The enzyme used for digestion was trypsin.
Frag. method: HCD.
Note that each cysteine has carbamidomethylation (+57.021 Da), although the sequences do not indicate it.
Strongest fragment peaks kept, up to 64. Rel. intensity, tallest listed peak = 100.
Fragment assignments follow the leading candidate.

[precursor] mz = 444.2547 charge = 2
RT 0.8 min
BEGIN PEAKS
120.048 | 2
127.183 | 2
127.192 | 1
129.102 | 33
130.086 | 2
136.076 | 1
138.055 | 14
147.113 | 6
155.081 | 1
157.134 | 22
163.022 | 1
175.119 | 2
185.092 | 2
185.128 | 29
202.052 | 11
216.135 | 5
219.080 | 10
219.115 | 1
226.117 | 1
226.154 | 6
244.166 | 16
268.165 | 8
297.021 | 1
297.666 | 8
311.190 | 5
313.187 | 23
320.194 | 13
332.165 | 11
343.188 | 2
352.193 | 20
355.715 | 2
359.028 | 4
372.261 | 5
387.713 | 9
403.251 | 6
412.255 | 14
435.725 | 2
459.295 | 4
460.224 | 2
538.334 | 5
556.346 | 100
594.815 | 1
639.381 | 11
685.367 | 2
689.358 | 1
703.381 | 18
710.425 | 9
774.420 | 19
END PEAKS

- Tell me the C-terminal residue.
  K (lysine).

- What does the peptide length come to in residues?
  The peptide has 8 residues.

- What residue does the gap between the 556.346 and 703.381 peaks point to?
  The residue matching the gap of 147.035 is methionine (M) with oxidation, residue mass 147.035.

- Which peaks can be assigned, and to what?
  147.11 = y(1), 244.17 = y(2), 372.26 = y(3), 459.30 = y(4), 556.35 = y(5), 703.38 = y(6), 352.19 = y(6)^2+, 774.42 = y(7), 387.71 = y(7)^2+, 185.13 = b(2), 332.17 = b(3), 129.10 = y(1)-18, 130.09 = y(1)-17, 226.15 = y(2)-18, 538.33 = y(5)-18, 639.38 = y(6)-64, 685.37 = y(6)-18, 320.19 = y(6)-64^2+, 343.19 = y(6)-18^2+, 710.43 = y(7)-64, 355.72 = y(7)-64^2+, 268.17 = b(3)-64, 157.13 = a(2), 412.26 = precursor-64^2+, 185.09 = int(PS), 216.14 = int(SK), 219.08 = int(AM[Oxidation]), 313.19 = int(PSK), 460.22 = int(M[Oxidation]PSK)

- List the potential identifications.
    IAM[Oxidation]PSKPK: 99%